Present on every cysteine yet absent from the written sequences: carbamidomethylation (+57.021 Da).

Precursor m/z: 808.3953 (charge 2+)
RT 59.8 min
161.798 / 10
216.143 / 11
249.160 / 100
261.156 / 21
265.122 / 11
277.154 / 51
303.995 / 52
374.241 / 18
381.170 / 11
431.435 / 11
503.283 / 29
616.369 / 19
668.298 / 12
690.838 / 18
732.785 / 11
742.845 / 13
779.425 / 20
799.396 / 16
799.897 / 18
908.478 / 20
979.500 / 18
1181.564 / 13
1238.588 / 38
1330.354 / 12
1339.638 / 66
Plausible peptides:
* IYTGDSAEYIELNK | near certain, 99%
Theoretical neutral mass: 1614.7777 Da; Matched intensity: 74%; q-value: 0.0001
Peak labels: a2 at 249.16; y2 at 261.16; b2 at 277.15; y3 at 374.24; y4 at 503.28; y5 at 616.37; y13-H2O²⁺ at 742.85; y6 at 779.43; precursor-H2O²⁺ at 799.40; precursor-NH3²⁺ at 799.90; y7 at 908.48; y8 at 979.50; y10 at 1181.56; y11 at 1238.59; y12 at 1339.64

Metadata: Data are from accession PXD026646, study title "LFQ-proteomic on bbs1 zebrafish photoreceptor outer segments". The biological source of the sample is Danio rerio. Experimental condition: material: photoreceptor outer segments (retina); genotype: bbs1 knockout; time: adult, 5 months; extract: sucrose gradient enriched outer segments. The digest was prepared with trypsin. The instrument in this experiment was Q Exactive HF; ions were fragmented by HCD.